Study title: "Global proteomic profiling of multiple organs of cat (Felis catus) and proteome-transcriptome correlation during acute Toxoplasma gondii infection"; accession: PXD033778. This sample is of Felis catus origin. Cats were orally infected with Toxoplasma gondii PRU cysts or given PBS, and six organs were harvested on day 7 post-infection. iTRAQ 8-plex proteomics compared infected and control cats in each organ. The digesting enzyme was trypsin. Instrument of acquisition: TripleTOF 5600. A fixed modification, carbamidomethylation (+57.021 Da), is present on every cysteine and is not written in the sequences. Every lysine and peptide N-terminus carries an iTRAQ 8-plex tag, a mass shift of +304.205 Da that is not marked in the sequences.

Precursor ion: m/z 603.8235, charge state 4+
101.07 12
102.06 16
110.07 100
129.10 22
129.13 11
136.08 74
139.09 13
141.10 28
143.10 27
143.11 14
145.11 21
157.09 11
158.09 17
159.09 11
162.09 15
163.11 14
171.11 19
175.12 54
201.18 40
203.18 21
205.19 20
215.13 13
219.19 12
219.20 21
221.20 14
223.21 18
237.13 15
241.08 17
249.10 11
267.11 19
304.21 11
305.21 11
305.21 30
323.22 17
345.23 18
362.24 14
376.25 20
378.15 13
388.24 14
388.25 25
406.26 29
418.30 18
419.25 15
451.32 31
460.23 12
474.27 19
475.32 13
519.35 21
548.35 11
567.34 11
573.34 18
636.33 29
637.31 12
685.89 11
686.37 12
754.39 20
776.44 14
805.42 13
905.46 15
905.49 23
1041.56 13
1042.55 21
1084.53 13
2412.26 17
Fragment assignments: 175.12 y1+, 636.33 y11++, 754.39 y13++, 406.26 b1+, 519.35 b2+, 776.44 b4+, 905.49 b5+, 1042.55 b6+, 158.09 y1-NH3+, 1084.53 y9-NH3+, 2412.26 p+, 102.06 immonium E, 110.07 immonium H, 305.21 whole tag
Likeliest peptide: TLQEEHVAVAQLREEAER
Conf.: probable, 90%
PTMs: only the fixed ones
Chemical formula: C95[13C]7H170N31[15N]O35
Error: -2.6 ppm
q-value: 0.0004
Protein match: Plectin (PYGM, A0ABI7VTX6)
Residues: 1981-1998
Organism: Felis catus
Precursor neutral mass: 2411.265 Da
Stretches of unproven order: Q3-E4, A8-E17